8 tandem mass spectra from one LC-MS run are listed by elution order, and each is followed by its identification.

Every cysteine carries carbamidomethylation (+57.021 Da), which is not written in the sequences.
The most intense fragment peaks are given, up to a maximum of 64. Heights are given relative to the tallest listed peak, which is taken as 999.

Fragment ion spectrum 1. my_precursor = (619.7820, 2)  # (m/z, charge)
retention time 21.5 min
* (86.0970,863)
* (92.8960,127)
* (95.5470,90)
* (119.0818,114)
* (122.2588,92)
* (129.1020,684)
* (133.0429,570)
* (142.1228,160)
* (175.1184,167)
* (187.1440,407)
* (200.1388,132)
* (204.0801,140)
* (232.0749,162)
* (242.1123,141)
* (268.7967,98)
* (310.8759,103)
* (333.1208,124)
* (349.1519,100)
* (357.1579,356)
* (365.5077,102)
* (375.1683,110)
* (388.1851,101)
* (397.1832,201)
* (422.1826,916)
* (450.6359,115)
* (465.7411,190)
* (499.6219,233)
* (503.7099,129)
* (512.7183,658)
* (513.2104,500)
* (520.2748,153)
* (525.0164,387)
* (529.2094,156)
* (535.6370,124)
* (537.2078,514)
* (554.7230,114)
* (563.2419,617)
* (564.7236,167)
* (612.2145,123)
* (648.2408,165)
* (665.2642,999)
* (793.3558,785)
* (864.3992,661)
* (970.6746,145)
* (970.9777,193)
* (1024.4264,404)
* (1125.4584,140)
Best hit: ITCAKQDSCR
Est. probability: 99%
Intensity explained: 67%
Explained peaks: immonium L/I 86.0970, immonium C(cam) 133.0429, y1 175.1184, a2 187.1440, internal AK 200.1388, internal CA-CO 204.0801, internal CA 232.0749, internal TCA 333.1208, b3-H2O 357.1579, b3 375.1683, y6^2 397.1832, y3 422.1826, y8-H2O^2 503.7099, y8^2 512.7183, y4 537.2078, y9-NH3^2 554.7230, y9^2 563.2419, y5-NH3 648.2408, y5 665.2642, y6 793.3558, y7 864.3992, y8 1024.4264

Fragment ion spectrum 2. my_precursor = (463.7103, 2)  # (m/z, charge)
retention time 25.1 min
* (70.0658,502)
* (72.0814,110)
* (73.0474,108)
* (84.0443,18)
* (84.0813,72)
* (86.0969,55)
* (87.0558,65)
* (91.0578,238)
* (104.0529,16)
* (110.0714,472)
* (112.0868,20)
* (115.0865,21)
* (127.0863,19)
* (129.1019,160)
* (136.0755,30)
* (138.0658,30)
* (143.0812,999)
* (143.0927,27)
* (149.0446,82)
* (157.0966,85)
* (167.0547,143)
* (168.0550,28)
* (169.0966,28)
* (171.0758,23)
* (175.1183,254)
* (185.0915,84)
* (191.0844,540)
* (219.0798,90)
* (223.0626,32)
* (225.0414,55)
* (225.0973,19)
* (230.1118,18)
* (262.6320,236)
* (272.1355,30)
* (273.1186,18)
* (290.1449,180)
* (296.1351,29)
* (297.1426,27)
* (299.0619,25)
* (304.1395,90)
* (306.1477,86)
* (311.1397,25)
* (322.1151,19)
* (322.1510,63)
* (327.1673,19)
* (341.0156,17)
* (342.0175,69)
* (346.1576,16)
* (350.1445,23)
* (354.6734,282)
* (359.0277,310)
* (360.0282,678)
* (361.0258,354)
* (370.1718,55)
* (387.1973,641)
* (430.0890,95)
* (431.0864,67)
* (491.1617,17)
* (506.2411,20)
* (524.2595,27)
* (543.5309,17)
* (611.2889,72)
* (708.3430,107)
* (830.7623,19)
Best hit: SMPSHPDR
Est. probability: 99%
Intensity explained: 50%
Explained peaks: immonium P 70.0658, immonium M 104.0529, immonium H 110.0714, immonium R-NH3 112.0868, internal PS-CO 157.0966, y1 175.1183, internal PS 185.0915, a2 191.0844, b2 219.0798, internal SH 225.0973, y4^2 262.6320, y2-H2O 272.1355, y2-NH3 273.1186, y2 290.1449, y5-H2O^2 297.1426, internal PSH-H2O 304.1395, y5^2 306.1477, internal PSH 322.1510, y6-NH3^2 346.1576, internal HPD 350.1445, y6^2 354.6734, y3-NH3 370.1718, y3 387.1973, y4-H2O 506.2411, y4 524.2595, y5 611.2889, y6 708.3430

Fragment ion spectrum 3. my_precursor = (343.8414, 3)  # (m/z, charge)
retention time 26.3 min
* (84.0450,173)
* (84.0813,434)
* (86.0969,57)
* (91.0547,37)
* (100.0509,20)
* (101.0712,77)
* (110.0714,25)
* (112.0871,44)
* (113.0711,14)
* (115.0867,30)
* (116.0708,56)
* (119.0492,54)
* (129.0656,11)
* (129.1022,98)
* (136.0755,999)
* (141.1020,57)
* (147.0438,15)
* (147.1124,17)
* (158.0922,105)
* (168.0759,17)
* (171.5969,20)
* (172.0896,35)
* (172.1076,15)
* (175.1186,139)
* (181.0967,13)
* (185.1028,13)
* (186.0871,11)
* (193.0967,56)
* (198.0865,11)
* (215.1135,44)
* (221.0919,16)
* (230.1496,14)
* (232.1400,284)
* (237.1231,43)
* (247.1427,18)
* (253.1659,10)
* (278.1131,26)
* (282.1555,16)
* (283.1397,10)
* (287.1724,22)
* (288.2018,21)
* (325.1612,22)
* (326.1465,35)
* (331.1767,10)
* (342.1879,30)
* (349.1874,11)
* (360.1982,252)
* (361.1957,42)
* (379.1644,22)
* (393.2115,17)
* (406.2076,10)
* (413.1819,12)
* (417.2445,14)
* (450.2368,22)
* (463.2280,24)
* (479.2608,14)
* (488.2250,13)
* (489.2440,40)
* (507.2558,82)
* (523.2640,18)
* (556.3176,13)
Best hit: KTYGGYQGR
Est. probability: 99%
Intensity explained: 76%
Explained peaks: immonium Q-NH3 84.0450, immonium K-NH3 84.0813, immonium Q 101.0712, immonium R-NH3 112.0871, immonium Y 136.0755, y1-NH3 158.0922, y3-NH3^2 172.0896, y1 175.1186, internal QG 186.0871, internal YG-CO 193.0967, y2-NH3 215.1135, internal YG 221.0919, b2 230.1496, y2 232.1400, internal YGG 278.1131, y3-H2O 342.1879, y3 360.1982, b3 393.2115, b4 450.2368, a5 479.2608, b5-H2O 489.2440, b5 507.2558, y4 523.2640

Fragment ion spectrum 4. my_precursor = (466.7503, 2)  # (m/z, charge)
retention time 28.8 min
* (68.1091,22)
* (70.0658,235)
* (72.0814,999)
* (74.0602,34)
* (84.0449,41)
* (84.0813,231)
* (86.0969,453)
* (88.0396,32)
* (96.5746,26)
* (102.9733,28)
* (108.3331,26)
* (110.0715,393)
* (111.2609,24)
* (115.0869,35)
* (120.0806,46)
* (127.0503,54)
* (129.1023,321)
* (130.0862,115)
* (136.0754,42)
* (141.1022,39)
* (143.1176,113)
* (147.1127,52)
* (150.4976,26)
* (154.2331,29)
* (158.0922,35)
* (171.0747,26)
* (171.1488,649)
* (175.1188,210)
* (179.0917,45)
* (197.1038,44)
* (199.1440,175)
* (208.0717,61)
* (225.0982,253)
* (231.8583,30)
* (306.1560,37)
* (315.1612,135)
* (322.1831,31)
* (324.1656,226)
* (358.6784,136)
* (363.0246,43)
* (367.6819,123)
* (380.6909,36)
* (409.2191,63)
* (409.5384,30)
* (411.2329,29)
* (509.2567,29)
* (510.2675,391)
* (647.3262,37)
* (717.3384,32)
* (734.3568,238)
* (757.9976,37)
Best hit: VVSHTSFR
Est. probability: 99%
Intensity explained: 64%
Explained peaks: immonium V 72.0814, immonium T 74.0602, immonium H 110.0715, immonium F 120.0806, y1-NH3 158.0922, a2 171.1488, y1 175.1188, internal SH-CO 197.1038, b2 199.1440, internal SH 225.0982, y5-H2O^2 315.1612, y2 322.1831, y5^2 324.1656, y6-H2O^2 358.6784, y6^2 367.6819, y3 409.2191, y4 510.2675, y5 647.3262, y6 734.3568

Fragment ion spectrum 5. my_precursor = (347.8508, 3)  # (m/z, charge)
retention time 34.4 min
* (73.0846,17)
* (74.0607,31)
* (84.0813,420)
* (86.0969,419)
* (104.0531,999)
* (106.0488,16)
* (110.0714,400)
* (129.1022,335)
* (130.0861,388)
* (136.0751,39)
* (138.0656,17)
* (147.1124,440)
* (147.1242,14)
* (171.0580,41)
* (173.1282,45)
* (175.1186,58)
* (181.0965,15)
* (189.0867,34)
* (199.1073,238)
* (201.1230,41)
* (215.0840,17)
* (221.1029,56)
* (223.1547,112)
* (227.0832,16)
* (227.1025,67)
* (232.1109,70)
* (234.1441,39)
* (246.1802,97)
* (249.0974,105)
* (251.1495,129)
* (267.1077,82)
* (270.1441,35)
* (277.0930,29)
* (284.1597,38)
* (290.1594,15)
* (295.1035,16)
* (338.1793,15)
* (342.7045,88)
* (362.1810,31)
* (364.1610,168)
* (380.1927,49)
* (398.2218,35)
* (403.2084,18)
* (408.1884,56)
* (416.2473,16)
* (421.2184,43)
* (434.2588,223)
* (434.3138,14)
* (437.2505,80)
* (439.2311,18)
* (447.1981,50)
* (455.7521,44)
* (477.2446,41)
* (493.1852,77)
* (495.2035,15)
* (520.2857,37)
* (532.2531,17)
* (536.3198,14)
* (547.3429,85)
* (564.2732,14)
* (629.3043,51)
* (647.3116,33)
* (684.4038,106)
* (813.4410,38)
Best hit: MPEHISTVK
Est. probability: 99%
Intensity explained: 84%
Explained peaks: y1^2 74.0607, immonium K-NH3 84.0813, immonium L/I 86.0969, immonium M 104.0531, immonium H 110.0714, y1-H2O 129.1022, y1-NH3 130.0861, y1 147.1124, internal IS-CO 173.1282, internal ST 189.0867, internal PE-CO 199.1073, internal IS 201.1230, internal HI-CO 223.1547, internal PE 227.1025, y2 246.1802, internal EH-H2O 249.0974, internal HI 251.1495, internal EH 267.1077, internal HIS 338.1793, y6^2 342.7045, internal EHI-H2O 362.1810, internal PEH 364.1610, internal EHI 380.1927, y7-H2O^2 398.2218, y4-H2O 416.2473, y4 434.2588, internal HIST 439.2311, y8^2 455.7521, internal PEHI 477.2446, b4 495.2035, y5 547.3429, internal PEHIS 564.2732, y6 684.4038, y7 813.4410

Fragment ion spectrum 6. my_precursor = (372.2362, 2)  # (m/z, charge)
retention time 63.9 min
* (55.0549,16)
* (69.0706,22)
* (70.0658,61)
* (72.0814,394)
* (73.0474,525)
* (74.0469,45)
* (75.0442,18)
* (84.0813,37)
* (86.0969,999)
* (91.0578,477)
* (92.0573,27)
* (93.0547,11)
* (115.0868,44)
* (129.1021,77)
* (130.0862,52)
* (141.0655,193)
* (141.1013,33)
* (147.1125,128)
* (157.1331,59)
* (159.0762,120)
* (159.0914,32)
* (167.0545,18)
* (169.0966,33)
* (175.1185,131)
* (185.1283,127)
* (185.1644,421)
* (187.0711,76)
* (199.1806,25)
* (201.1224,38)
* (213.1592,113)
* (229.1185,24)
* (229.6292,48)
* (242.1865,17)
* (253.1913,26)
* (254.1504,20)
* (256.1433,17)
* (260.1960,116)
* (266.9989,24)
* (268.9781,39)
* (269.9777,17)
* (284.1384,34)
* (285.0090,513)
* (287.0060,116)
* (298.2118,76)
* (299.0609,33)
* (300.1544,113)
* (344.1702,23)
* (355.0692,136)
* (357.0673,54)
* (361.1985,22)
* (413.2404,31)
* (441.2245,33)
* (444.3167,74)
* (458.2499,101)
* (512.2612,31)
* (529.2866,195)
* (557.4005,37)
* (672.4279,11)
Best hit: ADIALIK
Est. probability: 95%
Intensity explained: 31%
Explained peaks: immonium K-NH3 84.0813, immonium L/I 86.0969, y1-H2O 129.1021, y1-NH3 130.0862, y1 147.1125, a2 159.0762, b2 187.0711, y2-H2O 242.1865, y2 260.1960, internal IAL 298.2118, b3 300.1544, internal DIAL 413.2404, y4 444.3167, y5 557.4005, y6 672.4279

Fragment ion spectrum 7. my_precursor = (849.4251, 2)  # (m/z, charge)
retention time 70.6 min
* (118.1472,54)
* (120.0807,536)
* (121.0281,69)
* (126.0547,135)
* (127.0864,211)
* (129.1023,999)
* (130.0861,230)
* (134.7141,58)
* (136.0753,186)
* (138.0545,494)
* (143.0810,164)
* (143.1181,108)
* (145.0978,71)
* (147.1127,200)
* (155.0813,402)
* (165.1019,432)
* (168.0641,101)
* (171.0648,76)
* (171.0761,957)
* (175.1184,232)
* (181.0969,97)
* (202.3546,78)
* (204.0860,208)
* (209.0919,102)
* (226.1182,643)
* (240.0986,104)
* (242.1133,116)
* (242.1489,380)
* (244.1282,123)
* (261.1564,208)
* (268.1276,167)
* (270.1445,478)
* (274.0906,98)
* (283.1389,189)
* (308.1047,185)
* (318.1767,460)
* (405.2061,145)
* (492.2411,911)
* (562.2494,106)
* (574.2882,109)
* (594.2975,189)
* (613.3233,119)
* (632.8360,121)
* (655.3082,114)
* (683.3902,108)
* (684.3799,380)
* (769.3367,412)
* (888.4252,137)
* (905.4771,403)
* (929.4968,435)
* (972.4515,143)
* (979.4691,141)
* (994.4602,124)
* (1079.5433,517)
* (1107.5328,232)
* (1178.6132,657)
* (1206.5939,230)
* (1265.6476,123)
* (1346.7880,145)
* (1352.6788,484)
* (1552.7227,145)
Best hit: FCGTFRPGALVSSGNK
Est. probability: 99%
Intensity explained: 48%
Explained peaks: immonium F 120.0807, y1-H2O 129.1023, y1-NH3 130.0861, y1 147.1127, internal PGA 226.1182, internal GAL 242.1489, y2-NH3 244.1282, y2 261.1564, b2 308.1047, y3 318.1767, y4 405.2061, y5 492.2411, y6-NH3 574.2882, b6 769.3367, y10 929.4968, b9 994.4602, a10 1079.5433, b10 1107.5328, a11 1178.6132, b11 1206.5939

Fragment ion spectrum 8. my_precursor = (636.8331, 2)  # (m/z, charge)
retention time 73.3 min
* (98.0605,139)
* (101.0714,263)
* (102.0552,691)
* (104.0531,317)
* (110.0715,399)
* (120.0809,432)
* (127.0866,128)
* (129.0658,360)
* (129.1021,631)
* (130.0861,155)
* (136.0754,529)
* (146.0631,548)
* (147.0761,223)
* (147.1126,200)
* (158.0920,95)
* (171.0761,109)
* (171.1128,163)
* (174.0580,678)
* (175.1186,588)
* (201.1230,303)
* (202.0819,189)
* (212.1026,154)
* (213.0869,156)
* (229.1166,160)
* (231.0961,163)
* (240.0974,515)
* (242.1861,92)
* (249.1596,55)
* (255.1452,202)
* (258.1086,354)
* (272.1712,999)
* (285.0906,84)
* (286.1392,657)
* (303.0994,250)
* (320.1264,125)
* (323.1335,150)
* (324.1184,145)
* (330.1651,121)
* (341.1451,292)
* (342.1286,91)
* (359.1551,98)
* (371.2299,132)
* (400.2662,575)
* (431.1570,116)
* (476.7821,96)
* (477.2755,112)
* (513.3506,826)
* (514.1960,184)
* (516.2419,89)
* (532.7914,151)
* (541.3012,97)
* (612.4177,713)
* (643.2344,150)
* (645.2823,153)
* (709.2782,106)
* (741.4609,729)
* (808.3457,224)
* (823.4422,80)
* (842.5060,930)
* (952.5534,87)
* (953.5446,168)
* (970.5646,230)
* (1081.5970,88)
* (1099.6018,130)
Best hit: [Acetyl]-MEQTEVLKPR
Est. probability: 99%
Intensity explained: 68%
Explained peaks: immonium Q 101.0714, immonium E 102.0552, immonium M 104.0531, a1 146.0631, y1-NH3 158.0920, b1 174.0580, y1 175.1186, internal EV-CO 201.1230, internal TE-H2O 213.0869, internal EV 229.1166, internal TE 231.0961, internal EQ-H2O 240.0974, internal LK 242.1861, y2-NH3 255.1452, internal EQ 258.1086, y2 272.1712, b2-H2O 285.0906, b2 303.0994, internal TEV 330.1651, internal EQT-H2O 341.1451, internal EQT 359.1551, y6^2 371.2299, y3 400.2662, b3 431.1570, y8-H2O^2 476.7821, y8-NH3^2 477.2755, y4 513.3506, b4-H2O 514.1960, y9-H2O^2 541.3012, y5 612.4177, b5-H2O 643.2344, y6 741.4609, y7 842.5060, y8-H2O 952.5534, y8-NH3 953.5446, y8 970.5646, y9-H2O 1081.5970, y9 1099.6018

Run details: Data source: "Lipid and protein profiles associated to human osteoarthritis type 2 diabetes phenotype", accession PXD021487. In terms of species, the sample is from Homo sapiens. Human articular cartilage from osteoarthritis patients with or without type 2 diabetes was profiled to find protein (and lipid) differences linked to the metabolic osteoarthritis/diabetes phenotype. The proteomic part uses label-free shotgun LC-MS/MS of cartilage digests. Conditions of this sample: material: cartilage tissue; clinical group: osteoarthritis; extract: tryptic peptide digest. The peptides come from proteins digested with trypsin. Fragmentation by HCD; spectra measured on Q Exactive.